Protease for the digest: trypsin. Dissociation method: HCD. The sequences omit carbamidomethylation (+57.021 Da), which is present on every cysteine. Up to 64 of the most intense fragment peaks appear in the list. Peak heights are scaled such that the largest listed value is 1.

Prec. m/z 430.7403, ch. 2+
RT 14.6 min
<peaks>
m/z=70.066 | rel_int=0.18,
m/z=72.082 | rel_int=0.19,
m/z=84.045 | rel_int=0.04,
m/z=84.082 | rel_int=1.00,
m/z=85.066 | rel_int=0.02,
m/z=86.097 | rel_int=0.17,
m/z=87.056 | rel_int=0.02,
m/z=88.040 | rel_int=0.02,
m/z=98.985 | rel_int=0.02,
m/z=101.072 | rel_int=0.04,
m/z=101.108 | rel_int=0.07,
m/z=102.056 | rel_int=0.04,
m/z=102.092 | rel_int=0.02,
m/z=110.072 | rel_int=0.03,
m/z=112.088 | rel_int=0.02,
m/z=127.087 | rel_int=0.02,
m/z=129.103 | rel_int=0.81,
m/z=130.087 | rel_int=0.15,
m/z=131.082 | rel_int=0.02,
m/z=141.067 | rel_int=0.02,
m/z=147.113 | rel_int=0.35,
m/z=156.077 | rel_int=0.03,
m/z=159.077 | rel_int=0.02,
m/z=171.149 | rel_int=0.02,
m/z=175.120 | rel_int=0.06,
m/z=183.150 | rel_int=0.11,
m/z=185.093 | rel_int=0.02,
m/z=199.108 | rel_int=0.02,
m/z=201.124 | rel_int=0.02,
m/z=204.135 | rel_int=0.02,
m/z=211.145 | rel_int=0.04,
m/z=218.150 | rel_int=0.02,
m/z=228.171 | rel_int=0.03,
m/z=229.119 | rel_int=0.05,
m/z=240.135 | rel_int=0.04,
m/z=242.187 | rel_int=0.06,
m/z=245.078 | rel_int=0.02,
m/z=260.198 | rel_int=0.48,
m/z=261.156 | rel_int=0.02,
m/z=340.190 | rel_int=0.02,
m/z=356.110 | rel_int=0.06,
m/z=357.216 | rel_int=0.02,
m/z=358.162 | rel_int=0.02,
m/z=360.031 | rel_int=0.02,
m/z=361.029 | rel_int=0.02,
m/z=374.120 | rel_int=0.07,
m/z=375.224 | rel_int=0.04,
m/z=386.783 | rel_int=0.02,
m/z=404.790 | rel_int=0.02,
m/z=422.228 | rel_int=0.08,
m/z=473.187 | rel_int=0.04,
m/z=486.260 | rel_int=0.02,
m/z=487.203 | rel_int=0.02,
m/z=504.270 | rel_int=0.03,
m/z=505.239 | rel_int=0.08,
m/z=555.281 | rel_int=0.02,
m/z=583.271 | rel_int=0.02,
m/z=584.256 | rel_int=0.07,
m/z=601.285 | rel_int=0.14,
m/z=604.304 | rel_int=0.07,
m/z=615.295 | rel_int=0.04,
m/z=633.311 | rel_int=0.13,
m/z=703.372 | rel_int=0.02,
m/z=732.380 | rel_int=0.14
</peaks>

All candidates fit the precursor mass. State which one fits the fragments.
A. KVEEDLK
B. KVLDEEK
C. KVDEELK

Final answer: A, KVEEDLK.

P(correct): 99%
Peak identities: 72.082 = immonium V, 84.045 = immonium E-H2O, 84.082 = immonium K-NH3, 86.097 = immonium L/I, 88.040 = immonium D, 101.108 = a1, 102.056 = immonium E, 129.103 = y1-H2O, 130.087 = y1-NH3, 147.113 = y1, 201.124 = VE-CO internal, 211.145 = b2-NH3, 228.171 = b2, 229.119 = VE internal, 242.187 = y2-H2O, 245.078 = ED internal, 260.198 = y2, 340.190 = b3-NH3, 356.110 = EED-H2O internal, 357.216 = b3, 358.162 = VEE internal, 374.120 = EED internal, 375.224 = y3, 422.228 = precursor-NH3²⁺, 473.187 = VEED internal, 486.260 = b4, 487.203 = EEDL internal, 504.270 = y4, 583.271 = b5-H2O, 584.256 = b5-NH3, 601.285 = b5, 615.295 = y5-H2O, 633.311 = y5, 732.380 = y6